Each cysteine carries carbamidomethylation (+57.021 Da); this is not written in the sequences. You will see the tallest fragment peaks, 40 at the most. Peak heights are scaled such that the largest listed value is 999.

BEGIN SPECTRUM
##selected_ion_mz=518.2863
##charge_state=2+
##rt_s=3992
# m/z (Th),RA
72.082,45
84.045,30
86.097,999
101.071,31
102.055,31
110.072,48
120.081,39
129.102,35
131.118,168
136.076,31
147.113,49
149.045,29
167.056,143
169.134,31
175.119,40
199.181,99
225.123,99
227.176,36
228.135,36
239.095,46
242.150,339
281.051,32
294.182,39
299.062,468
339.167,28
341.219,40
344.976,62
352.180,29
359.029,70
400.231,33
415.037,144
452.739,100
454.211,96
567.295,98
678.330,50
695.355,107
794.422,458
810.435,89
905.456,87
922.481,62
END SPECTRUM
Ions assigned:
ion	m/z
immonium V	72.082
immonium Q-NH3	84.045
immonium L/I	86.097
immonium Q	101.071
immonium F	120.081
y1-H2O	129.102
y1	147.113
b2-NH3	225.123
int. QV	228.135
b2	242.150
y2	294.182
b3	341.219
y3	454.211
y4	567.295
y5-NH3	678.330
y5	695.355
y6	794.422
y7-NH3	905.456
y7	922.481
Ranking:
#1 IQVQLCFK (firm, 99%)
Elemental formula: C47H78N12O12S
Error: -0.2 ppm
Backbone bonds with an ion: 7 of 7
Species: Homo sapiens
Residues whose order the peaks leave open: none

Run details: Species: Homo sapiens. The sample: strain: U2OS; treatment: hydroxyurea; time: 24 h; extract: His10-SUMO-2 conjugate purification (denaturing). The sample was digested using trypsin. The spectra were recorded with HCD fragmentation.